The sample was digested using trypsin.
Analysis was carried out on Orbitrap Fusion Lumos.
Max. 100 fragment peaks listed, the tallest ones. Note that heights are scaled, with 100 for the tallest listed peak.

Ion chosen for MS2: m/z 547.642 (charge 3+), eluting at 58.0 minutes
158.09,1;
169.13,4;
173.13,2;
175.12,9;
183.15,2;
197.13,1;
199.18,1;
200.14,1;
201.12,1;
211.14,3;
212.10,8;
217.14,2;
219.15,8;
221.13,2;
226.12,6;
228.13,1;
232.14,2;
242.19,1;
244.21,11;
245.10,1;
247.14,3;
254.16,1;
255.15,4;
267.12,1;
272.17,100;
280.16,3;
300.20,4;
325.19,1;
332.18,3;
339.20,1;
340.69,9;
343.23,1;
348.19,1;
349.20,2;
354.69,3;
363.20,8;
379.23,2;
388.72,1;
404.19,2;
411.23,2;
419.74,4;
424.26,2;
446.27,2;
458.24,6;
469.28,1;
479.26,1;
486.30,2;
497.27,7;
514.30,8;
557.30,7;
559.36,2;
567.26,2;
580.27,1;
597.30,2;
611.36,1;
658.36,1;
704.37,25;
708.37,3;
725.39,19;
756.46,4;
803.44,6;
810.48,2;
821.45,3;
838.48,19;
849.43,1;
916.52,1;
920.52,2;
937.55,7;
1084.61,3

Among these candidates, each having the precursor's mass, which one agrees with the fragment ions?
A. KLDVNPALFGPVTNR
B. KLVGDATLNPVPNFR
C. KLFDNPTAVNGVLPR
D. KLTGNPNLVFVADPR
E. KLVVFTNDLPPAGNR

D.

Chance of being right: 0.99
Assignments:
158.09	y1-NH3
175.12	y1
200.14	internal NL-CO
212.10	internal NP
219.15	internal VF-CO
228.13	internal NL
242.19	b2
247.14	internal VF
254.16	y2-H2O
255.15	y2-NH3
272.17	y2
325.19	internal PNL
343.23	b3
354.69	b7-NH3^2
363.20	b7^2
411.23	b8-NH3^2
419.74	b8^2
424.26	internal PNLV
458.24	y4
469.28	b9^2
497.27	b5-NH3
514.30	b5
557.30	y5
611.36	b6
704.37	y6
708.37	b7-NH3
725.39	b7
803.44	y7
810.48	a8
821.45	b8-NH3
838.48	b8
916.52	y8
920.52	b9-NH3
937.55	b9
1084.61	b10